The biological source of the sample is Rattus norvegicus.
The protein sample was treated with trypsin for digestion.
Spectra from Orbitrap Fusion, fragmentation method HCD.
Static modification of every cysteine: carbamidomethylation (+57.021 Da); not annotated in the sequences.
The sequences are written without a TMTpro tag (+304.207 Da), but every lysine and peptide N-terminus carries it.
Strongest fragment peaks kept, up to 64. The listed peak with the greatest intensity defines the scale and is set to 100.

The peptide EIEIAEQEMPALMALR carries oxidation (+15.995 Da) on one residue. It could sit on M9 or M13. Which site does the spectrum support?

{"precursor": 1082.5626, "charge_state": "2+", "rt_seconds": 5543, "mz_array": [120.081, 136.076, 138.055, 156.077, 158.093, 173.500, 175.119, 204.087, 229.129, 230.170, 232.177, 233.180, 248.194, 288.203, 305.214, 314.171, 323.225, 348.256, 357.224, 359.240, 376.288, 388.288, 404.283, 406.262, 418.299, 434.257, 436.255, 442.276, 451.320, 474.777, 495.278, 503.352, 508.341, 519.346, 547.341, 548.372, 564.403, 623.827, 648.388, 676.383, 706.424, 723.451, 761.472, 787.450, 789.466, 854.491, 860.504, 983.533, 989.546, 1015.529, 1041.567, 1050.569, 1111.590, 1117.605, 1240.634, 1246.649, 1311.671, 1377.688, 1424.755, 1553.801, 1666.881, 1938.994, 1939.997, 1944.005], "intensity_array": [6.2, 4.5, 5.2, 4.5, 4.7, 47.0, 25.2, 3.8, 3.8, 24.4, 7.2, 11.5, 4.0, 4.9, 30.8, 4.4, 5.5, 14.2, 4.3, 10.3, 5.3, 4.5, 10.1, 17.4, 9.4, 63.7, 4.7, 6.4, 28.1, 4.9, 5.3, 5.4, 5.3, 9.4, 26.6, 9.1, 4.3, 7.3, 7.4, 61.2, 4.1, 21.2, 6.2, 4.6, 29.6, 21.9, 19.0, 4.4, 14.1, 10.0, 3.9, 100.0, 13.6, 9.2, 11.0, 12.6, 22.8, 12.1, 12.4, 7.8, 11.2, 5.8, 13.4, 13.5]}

What is seen for y7 at 787.450 and b9 at 1377.688 fits M13 and does not fit M9. The modification is placed on M13, which gives EIEIAEQEMPALM[Oxidation]ALR.

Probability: 90%
Peak labels: 175.119 y1 +R, 288.203 y2 +L, 359.240 y3 +A, 787.450 y7, 434.257 b1 +E, 547.341 b2 +I, 676.383 b3 +E, 789.466 b4 +I, 860.504 b5 +A, 989.546 b6 +E, 1117.605 b7 +Q, 1246.649 b8 +E, 1377.688 b9 +M, 158.093 y1-NH3, 442.276 y4-CH4SO, 723.451 y7-CH4SO, 854.491 y8-CH4SO, 983.533 y9-CH4SO, 1111.590 y10-CH4SO, 1240.634 y11-CH4SO, 1311.671 y12-CH4SO, 1424.755 y13-CH4SO, 1553.801 y14-CH4SO, 1666.881 y15-CH4SO, 406.262 a1, 519.346 a2, 648.388 a3, 761.472 a4, 1050.569 prec-CH4SO++, 314.171 internal-EIA, 305.214 cleaved tag